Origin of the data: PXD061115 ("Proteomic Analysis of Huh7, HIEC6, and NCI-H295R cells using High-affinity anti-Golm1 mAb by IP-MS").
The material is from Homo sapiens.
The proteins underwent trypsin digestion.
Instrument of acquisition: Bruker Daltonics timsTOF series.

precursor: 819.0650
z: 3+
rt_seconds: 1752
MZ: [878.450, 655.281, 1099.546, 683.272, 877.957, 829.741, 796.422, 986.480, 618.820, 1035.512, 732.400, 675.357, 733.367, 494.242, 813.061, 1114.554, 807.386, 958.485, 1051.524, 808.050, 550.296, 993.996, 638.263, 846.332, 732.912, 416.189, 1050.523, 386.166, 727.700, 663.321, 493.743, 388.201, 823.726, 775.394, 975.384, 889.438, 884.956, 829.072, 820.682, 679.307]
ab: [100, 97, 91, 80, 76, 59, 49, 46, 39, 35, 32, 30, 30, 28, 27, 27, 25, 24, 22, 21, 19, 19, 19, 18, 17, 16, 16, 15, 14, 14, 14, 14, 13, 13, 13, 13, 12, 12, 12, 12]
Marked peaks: 775.394 (y6), 388.201 (y6(2+)), 889.438 (y7 +N), 986.480 (y8 +P), 493.743 (y8(2+)), 550.296 (y9(2+) +L), 618.820 (y10(2+) +H), 675.357 (y11(2+) +L), 796.422 (y13(2+) +EI), 877.957 (y14(2+) +Y), 1035.512 (y17(2+) +N[Ammonia-loss]AF), 1099.546 (y18(2+) +Q), 733.367 (y18(3+)), 386.166 (b3 +EQQ), 683.272 (b6-H2O), 846.332 (b7-H2O), 975.384 (b8-H2O), 813.061 (parent-H2O(3+))
Proposed sequence: EQQN[Ammonia-loss]AFYEILHLPNLTEEQR (likely)
Precursor neutral mass: 2454.173 Da